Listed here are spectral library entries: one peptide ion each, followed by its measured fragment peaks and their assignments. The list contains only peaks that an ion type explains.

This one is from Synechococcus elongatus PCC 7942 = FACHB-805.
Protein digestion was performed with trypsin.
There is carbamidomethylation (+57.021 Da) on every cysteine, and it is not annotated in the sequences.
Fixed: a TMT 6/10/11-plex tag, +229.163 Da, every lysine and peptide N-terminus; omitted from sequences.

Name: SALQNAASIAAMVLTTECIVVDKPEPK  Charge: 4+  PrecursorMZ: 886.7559
(230.17,100) [whole tag]
(272.16,10) [internal ASI]
(376.28,50) [y1]
(473.33,71) [y2]
(501.33,17) [b3]
(528.84,45) [y5 2+]
(586.36,11) [y6 2+]
(629.38,22) [b4]
(635.89,15) [y7 2+]
(685.43,14) [y8 2+]
(685.93,15) [y8 2+ isotope]
(699.42,45) [y4]
(821.98,10) [y10 2+]
(822.49,14) [y10 2+ isotope]
(954.52,17) [b8-H2O]
(955.51,53) [b8-NH3]
(972.53,14) [b8]
(987.56,15) [y13 2+]
(988.06,28) [y13 2+ isotope]
(1044.09,11) [y14 2+]
(1044.60,22) [y14 2+ isotope]
(1056.68,18) [y5]
(1171.71,11) [y6]
(1270.78,11) [y7]
ID confidence: 0.99

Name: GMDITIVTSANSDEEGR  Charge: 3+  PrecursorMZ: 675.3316
(158.09,22) [y1-NH3]
(175.12,82) [y1]
(230.17,83) [whole tag]
(232.14,23) [y2]
(361.18,11) [y3]
(490.23,26) [y4]
(533.26,71) [b3]
(646.34,34) [b4]
(692.28,10) [y6]
(729.38,63) [b5-H2O]
(747.39,100) [b5]
(806.33,21) [y7]
(832.48,10) [a6]
(860.48,35) [b6]
(877.36,21) [y8]
(964.40,24) [y9]
(1065.45,35) [y10]
(1164.52,11) [y11]
ID confidence: 0.99

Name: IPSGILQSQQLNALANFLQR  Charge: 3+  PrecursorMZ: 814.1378
(112.09,9) [imm. R-NH3]
(120.08,36) [imm. F]
(158.09,16) [y1-NH3]
(175.12,46) [y1]
(186.09,8) [internal NA]
(198.09,11) [internal QS-H2O]
(216.10,18) [internal QS]
(230.17,63) [whole tag]
(242.15,23) [internal LQ]
(286.15,9) [y2-NH3]
(299.17,12) [internal LNA]
(303.18,11) [y2]
(315.26,24) [a1]
(343.25,66) [b1]
(344.16,8) [internal QSQ]
(355.20,9) [internal PSGI]
(416.26,9) [y3]
(563.33,9) [y4]
(584.36,48) [b4]
(669.45,25) [a5]
(677.37,16) [y5]
(697.44,100) [b5]
(748.41,34) [y6]
(810.53,49) [b6]
(861.49,29) [y7]
(932.53,23) [y8]
(938.59,24) [b7]
(1025.62,9) [b8]
(1029.55,7) [y9-NH3]
(1046.57,44) [y9]
(1159.66,24) [y10]
(1287.72,12) [y11]
ID confidence: 0.99

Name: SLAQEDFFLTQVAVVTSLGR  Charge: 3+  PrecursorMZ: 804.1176
(120.08,100) [imm. F]
(158.09,4) [y1-NH3]
(171.11,4) [internal VA]
(175.12,14) [y1]
(183.11,4) [internal VT-H2O]
(197.13,4) [internal LT-H2O]
(200.14,3) [internal QV-CO]
(201.12,3) [internal VT]
(215.11,3) [y2-NH3]
(215.14,4) [internal LT]
(228.13,4) [internal QV]
(230.11,9) [internal TQ]
(230.17,22) [whole tag]
(232.14,4) [y2]
(245.08,4) [internal ED]
(270.18,3) [internal VAV]
(299.17,4) [internal QVA]
(317.20,3) [b1]
(329.18,3) [internal TQV]
(430.29,8) [b2]
(432.26,7) [y4]
(501.32,19) [b3]
(533.30,9) [y5]
(629.38,14) [b4]
(632.37,15) [y6]
(731.44,13) [y7]
(758.42,6) [b5]
(802.48,37) [y8]
(873.45,65) [b6]
(901.55,17) [y9]
(992.52,8) [a7]
(1012.58,3) [y10-NH3]
(1020.52,39) [b7]
(1029.61,9) [y10]
(1130.65,15) [y11]
(1139.59,5) [a8]
(1167.59,18) [b8]
(1243.74,4) [y12]
(1280.67,4) [b9]
ID confidence: 0.90